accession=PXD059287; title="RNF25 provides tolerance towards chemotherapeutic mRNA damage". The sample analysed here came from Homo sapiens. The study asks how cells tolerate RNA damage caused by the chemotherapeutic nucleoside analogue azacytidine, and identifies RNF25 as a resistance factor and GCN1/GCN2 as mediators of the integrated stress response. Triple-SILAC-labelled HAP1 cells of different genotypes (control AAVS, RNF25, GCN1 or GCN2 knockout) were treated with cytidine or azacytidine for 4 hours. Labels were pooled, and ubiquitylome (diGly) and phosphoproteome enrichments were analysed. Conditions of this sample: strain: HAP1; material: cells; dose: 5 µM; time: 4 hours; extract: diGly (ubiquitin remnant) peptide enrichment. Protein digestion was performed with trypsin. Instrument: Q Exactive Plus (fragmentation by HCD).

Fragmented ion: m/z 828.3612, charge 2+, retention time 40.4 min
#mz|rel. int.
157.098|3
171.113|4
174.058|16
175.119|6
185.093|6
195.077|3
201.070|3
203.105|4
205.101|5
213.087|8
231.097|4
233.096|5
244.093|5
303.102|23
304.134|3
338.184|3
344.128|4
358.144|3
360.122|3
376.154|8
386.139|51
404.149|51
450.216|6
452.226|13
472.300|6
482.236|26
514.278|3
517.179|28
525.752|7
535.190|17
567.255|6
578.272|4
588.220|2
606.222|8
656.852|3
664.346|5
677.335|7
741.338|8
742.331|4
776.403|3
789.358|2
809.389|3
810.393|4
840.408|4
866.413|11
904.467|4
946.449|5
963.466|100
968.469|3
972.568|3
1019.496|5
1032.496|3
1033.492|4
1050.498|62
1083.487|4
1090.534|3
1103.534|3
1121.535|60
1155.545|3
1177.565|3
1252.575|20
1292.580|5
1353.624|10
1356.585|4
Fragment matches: 175.119 = y1 +R, 338.184 = y2 +Y, 452.226 = y3 +N, 567.255 = y4 +D, 809.389 = y5 +K[GG], 866.413 = y6 +G, 963.466 = y7 +P, 482.236 = y7 2+, 1050.498 = y8 +S, 525.752 = y8 2+, 1121.535 = y9 +A, 1252.575 = y10 +M, 1353.624 = y11 +T, 174.058 = b1 +[Acetyl]-M, 303.102 = b2 +E, 404.149 = b3 +T, 535.190 = b4 +M, 606.222 = b5 +A, 1032.496 = y8-H2O, 1103.534 = y9-H2O, 386.139 = b3-H2O, 517.179 = b4-H2O, 588.220 = b5-H2O, 376.154 = a3, 157.098 = SP-CO internal, 185.093 = SP internal, 203.105 = ET-CO internal, 205.101 = TM-CO internal, 213.087 = ET-H2O internal, 231.097 = ET internal, 233.096 = TM internal, 304.134 = TMA internal, 789.358 = PGK[GG]DNY internal
Top candidate: [Acetyl]-METMASPGK[GG]DNYR
P(correct): 0.99
Chemical formula: C67H106N20O25S2
Calculated mass: 1654.7079 Da
Precursor error: -0.1 ppm
Bond coverage: 12 of 12
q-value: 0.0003
Protein match: Importin subunit alpha-7 (KPNA6, O60684)
Location: 1-13
Organism: Homo sapiens
Precursor neutral mass: 1654.708 Da